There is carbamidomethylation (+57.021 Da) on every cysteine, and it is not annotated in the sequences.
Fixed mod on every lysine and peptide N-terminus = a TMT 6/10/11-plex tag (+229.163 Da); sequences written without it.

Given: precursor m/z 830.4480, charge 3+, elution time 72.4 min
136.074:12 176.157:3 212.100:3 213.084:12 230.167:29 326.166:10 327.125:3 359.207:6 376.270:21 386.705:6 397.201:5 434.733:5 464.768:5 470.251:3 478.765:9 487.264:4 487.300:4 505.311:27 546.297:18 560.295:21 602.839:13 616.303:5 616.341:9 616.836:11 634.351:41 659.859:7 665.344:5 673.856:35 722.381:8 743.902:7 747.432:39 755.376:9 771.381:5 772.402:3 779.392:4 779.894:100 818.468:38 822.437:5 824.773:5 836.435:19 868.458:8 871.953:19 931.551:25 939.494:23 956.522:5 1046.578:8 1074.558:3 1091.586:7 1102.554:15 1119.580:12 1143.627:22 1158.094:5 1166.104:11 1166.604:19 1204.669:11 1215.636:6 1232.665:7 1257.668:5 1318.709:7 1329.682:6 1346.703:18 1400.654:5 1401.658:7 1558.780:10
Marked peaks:
| m/z | ion |
|---|---|
| 376.270 | y1+ |
| 505.311 | y2+ |
| 634.351 | y3+ |
| 747.432 | y4+ |
| 818.468 | y5+ |
| 931.551 | y6+ |
| 1046.578 | y7+ |
| 1143.627 | y8+ |
| 1257.668 | y9+ |
| 359.207 | b1+ |
| 487.264 | b2+ |
| 616.303 | b3+ |
| 772.402 | b4+ |
| 386.705 | b4++ |
| 956.522 | b6+ |
| 478.765 | b6++ |
| 1119.580 | b7+ |
| 560.295 | b7++ |
| 1232.665 | b8+ |
| 616.836 | b8++ |
| 1346.703 | b9+ |
| 673.856 | b9++ |
| 722.381 | b10++ |
| 1558.780 | b11+ |
| 779.894 | b11++ |
| 836.435 | b12++ |
| 871.953 | b13++ |
| 487.300 | y2-H2O+ |
| 616.341 | y3-H2O+ |
| 755.376 | b4-NH3+ |
| 868.458 | b5-NH3+ |
| 434.733 | b5-NH3++ |
| 939.494 | b6-NH3+ |
| 470.251 | b6-NH3++ |
| 1102.554 | b7-NH3+ |
| 1215.636 | b8-NH3+ |
| 1329.682 | b9-NH3+ |
| 665.344 | b9-NH3++ |
| 771.381 | b11-NH3++ |
| 1091.586 | a7+ |
| 1204.669 | a8+ |
| 1318.709 | a9+ |
| 824.773 | prec-NH3+++ |
| 212.100 | internal NP |
| 213.084 | internal PD |
| 326.166 | internal PDL |
| 327.125 | internal NPD |
| 397.201 | internal PDLA |
| 136.074 | immonium Y |
| 230.167 | intact tag |
Candidates: {"EQERLAYINPDLALEEK": 0.99}
Mods: only the fixed ones | Formula: C105[13C]8H183N25[15N]2O35 | Bond coverage: 15 of 16 | Species: Mus musculus | Precursor neutral mass: 2488.322 Da | Order not fixed by the main ion series: L5-A6

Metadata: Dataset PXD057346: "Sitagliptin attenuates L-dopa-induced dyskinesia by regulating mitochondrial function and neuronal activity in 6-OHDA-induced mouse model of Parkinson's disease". Derived from Mus musculus. Enzyme used for proteolysis: trypsin. Measured on Orbitrap Exploris 240 (HCD).